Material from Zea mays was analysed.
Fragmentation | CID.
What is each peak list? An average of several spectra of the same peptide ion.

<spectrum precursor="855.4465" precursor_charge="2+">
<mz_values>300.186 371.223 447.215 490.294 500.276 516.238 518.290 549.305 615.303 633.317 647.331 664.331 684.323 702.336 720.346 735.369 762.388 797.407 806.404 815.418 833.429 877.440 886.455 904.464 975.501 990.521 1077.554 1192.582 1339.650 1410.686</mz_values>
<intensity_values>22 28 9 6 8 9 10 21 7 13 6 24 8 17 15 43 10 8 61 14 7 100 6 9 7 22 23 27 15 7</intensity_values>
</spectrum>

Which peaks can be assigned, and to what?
[(549.305, "y5"), (664.331, "y6 +D"), (735.369, "y7 +A"), (806.404, "y8 +A"), (877.440, "y9 +A"), (990.521, "y10 +I"), (1077.554, "y11 +S"), (1192.582, "y12 +D"), (1339.650, "y13 +F"), (1410.686, "y14 +A"), (762.388, "y15^2+ +L"), (300.186, "b3 +SVL"), (371.223, "b4 +A"), (518.290, "b5 +F"), (633.317, "b6 +D"), (720.346, "b7 +S"), (833.429, "b8 +I"), (904.464, "b9 +A"), (975.501, "b10 +A"), (500.276, "b5-H2O"), (615.303, "b6-H2O"), (702.336, "b7-H2O"), (815.418, "b8-H2O"), (886.455, "b9-H2O"), (490.294, "a5"), (447.215, "LAFD internal")]

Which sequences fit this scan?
{"SVLAFDSIAAADGGLFR": 0.99}

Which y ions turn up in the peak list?
y5, y6, y7, y8, y9, y10, y11, y12, y13, y14 and y15.

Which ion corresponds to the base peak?
m/z 877.440 is labelled y9, which refers to the last 9 residues (AAADGGLFR), charge 1+.

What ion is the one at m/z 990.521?
It is y10 at m/z 990.521: the last 10 residues (IAAADGGLFR), charge 1+.

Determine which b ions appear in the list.
b3, b4, b5, b6, b7, b8, b9 and b10.